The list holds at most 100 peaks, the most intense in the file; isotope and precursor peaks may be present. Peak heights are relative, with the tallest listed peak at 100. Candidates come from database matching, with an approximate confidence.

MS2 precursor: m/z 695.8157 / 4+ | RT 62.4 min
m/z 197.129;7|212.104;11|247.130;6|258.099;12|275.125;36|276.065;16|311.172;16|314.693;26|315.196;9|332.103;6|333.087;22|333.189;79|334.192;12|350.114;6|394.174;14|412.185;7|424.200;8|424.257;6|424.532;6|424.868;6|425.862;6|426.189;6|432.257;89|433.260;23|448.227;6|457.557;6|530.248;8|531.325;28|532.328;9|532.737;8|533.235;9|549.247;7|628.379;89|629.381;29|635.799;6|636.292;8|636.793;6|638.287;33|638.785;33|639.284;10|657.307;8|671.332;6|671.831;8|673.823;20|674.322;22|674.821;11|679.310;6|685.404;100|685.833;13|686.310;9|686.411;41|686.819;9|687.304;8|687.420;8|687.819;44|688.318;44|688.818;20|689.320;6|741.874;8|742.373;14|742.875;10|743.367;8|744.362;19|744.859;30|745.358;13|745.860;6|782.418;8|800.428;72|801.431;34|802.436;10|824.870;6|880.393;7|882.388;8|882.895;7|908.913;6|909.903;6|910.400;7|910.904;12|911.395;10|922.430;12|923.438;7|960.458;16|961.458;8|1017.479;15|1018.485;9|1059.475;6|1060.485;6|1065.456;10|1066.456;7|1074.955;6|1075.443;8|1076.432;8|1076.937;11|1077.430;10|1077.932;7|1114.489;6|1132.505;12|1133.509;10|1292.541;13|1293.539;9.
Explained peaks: none
Proposed sequence: unassigned
Precursor neutral mass: 2779.234 Da

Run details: Sample details: organism: Homo sapiens; material: cell line lysate, R-catcher-enriched proteins; treatment: R-catcher pull-down (N-terminal arginylation binder); extract: whole-protein tryptic digest, high-pH RPLC fractionated; fraction: high-pH fraction 09. Peptides were produced with trypsin as the protease. Acquisition: HCD on Q Exactive.